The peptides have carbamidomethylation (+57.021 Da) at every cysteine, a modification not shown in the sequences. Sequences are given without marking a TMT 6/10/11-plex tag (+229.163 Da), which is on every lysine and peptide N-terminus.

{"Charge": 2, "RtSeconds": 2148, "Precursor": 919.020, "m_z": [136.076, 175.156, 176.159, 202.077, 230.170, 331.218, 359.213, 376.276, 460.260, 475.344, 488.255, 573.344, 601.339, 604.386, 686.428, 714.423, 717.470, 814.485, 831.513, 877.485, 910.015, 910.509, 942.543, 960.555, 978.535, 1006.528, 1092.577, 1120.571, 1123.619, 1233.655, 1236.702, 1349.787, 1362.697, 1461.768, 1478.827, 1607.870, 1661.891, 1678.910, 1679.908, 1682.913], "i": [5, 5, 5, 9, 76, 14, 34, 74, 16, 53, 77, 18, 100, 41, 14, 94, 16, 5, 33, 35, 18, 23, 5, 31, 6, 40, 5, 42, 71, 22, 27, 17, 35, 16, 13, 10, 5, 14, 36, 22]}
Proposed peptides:
1. EELIYENIEVK	high
Modifications: only the fixed ones
Monoisotopic mass: 1836.0286 Da
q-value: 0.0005
Precursor neutral mass: 1836.025 Da
Assignments:
b3	601.339
b4	714.423
b2	488.255
cleaved tag	230.170
y1	376.276
y7	1123.619
y2	475.344
b7	1120.571
y3	604.386
b6	1006.528
b5	877.485
b9	1362.697
b1	359.213
y5	831.513
y6	960.555
y8	1236.702
precursor-NH3 2+	910.509
b8	1233.655
a3	573.344
precursor-H2O 2+	910.015
y9	1349.787
y4	717.470
b10	1461.768
a2	460.260
a1	331.218
a4	686.428
y10	1478.827
a6	978.535
a7	1092.577
y6-H2O	942.543
Y immonium	136.076
y5-NH3	814.485

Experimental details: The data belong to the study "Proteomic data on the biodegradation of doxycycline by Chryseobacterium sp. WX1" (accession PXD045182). Biological source: Chryseobacterium sp. P567. Protein digestion was performed with trypsin. Precursors were fragmented using HCD; instrument: Orbitrap Exploris 480.